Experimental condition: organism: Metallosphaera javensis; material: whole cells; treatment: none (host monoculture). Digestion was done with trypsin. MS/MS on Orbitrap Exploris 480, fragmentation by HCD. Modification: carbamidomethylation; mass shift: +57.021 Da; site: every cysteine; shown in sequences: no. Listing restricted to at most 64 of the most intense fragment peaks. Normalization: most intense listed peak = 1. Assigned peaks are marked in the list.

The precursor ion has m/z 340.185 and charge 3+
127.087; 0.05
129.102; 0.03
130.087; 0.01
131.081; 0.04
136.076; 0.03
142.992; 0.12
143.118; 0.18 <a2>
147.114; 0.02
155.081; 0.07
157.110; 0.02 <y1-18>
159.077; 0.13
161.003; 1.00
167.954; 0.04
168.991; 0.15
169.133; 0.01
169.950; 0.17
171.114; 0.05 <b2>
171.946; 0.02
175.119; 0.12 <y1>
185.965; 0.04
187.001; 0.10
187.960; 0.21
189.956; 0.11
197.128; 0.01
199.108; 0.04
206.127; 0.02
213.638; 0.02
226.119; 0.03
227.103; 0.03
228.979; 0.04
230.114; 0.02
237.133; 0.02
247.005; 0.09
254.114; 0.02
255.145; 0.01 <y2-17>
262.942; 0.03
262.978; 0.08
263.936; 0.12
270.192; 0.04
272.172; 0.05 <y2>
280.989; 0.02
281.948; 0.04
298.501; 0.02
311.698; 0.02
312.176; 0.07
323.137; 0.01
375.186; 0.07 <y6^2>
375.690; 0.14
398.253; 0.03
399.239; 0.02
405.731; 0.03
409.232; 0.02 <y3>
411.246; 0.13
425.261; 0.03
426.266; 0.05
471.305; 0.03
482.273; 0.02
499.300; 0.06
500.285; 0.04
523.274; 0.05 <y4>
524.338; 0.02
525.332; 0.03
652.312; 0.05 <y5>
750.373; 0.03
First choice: GIVPENHPR
Assignment confidence: 90%
Modified residues: none
Formula: C44H71N15O13
Theoretical neutral mass: 1017.5356 Da
Cleavages seen: 7 of 8
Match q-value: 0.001
Observed mass: 1017.533 Da
Order not shown by the fragments: G1-I2